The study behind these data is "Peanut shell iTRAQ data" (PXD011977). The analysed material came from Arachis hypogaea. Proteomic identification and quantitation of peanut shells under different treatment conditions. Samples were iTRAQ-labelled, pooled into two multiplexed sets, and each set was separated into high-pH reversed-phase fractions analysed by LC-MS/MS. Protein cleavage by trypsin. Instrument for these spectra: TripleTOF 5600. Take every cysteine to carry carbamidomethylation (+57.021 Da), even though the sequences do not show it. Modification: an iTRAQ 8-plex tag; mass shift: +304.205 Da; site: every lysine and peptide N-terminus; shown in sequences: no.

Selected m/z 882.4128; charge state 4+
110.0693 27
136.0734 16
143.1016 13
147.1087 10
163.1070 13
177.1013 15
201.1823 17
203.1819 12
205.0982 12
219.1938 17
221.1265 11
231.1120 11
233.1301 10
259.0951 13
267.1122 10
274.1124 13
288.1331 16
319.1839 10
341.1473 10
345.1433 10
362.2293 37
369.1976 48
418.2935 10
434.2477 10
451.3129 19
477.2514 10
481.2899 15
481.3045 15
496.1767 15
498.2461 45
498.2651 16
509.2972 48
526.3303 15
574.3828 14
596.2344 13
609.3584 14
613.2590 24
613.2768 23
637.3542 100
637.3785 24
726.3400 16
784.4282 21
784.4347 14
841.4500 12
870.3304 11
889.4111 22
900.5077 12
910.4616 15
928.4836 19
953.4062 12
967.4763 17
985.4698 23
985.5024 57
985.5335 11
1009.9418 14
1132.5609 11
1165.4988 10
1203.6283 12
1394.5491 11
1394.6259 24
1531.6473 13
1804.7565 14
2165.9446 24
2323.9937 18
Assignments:
- 110.0693: immonium H
- 136.0734: immonium Y
- 205.0982: y5(3+)
- 362.2293: b1
- 369.1976: y3
- 481.3045: a2
- 496.1767: internal-EHND
- 498.2461: y4
- 509.2972: b2
- 596.2344: y5-NH3
- 609.3584: a3
- 613.2768: y5
- 637.3542: b3
- 726.3400: y6
- 784.4282: b4
- 841.4500: b5
- 889.4111: y7
- 910.4616: b6-H2O
- 928.4836: b6
- 953.4062: y16(2+)
- 967.4763: b7-H2O
- 985.5024: b7
- 1009.9418: y17(2+)
- 1132.5609: b8
- 1203.6283: b9
- 1531.6473: y12
- 1804.7565: y15
- 2165.9446: y18
- 2323.9937: y20
Ranked matches: {"GFQFGSGFAGTFLTGSEHNDEFYIDEHGR": "firm, 99%"}
Formula: C152[13C]7H220N41[15N]O50
Precursor mass error: +1.5 ppm
Bonds covered: 19 of 28
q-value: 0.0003
Stretches of unproven order: G10-T11, G15-E17, H18-F22, H27-R29